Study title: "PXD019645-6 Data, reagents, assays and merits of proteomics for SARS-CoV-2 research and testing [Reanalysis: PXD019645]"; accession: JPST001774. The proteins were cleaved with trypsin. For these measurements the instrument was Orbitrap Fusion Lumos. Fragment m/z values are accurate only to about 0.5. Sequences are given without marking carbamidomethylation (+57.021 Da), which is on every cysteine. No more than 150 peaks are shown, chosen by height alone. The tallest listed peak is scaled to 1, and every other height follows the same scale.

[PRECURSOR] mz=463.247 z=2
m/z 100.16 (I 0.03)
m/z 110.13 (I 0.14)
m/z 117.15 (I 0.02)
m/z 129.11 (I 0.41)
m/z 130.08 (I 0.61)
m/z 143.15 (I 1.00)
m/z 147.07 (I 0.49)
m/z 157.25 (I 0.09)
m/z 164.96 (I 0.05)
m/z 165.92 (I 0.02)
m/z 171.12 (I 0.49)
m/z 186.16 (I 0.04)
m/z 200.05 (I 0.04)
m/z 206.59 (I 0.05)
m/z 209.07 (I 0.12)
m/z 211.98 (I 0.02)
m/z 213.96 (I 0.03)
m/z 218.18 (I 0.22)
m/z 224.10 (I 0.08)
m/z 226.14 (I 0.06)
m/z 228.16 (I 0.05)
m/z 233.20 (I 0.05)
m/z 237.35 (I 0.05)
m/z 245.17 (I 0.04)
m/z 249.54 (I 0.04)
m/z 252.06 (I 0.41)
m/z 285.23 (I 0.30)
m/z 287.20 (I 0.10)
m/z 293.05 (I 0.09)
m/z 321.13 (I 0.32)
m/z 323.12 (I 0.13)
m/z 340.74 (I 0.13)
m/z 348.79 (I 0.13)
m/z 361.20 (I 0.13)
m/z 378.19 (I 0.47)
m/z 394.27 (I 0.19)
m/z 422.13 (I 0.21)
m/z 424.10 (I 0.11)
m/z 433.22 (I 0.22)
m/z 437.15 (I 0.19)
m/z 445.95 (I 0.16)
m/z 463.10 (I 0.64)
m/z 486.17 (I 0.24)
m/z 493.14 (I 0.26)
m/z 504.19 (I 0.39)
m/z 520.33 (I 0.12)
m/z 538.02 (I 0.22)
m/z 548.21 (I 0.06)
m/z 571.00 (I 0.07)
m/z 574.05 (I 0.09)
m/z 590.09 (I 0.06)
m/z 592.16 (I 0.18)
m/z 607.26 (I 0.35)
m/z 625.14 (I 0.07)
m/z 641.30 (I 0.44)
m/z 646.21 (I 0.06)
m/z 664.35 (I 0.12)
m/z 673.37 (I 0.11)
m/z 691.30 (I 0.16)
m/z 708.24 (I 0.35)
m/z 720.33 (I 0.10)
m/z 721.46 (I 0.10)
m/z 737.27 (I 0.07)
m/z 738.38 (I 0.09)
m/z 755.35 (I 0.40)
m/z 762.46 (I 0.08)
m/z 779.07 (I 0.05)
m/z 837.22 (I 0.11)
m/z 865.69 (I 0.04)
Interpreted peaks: y1 +K = 147.07 | y2 +A = 218.18 | y4 +NT = 433.22 | y5 +A = 504.19 | y6 +H = 641.30 | y6++ = 321.13 | y7 +N = 755.35 | y7++ = 378.19 | b2 +AV = 171.12 | b3 +N = 285.23 | b4 +H = 422.13 | b5 +A = 493.14 | b6 +N = 607.26 | b7 +T = 708.24 | y1-H2O = 129.11 | y1-NH3 = 130.08 | y2-H2O = 200.05 | y7-H2O = 737.27 | b7-NH3 = 691.30 | a2 = 143.15 | imm. H = 110.13
Peptide call: AVNHANTAK (99%)
PTMs: none
Calculated monoisotopic mass: 924.4777 Da
Explained intensity: 59%
Bond coverage: 7 of 8
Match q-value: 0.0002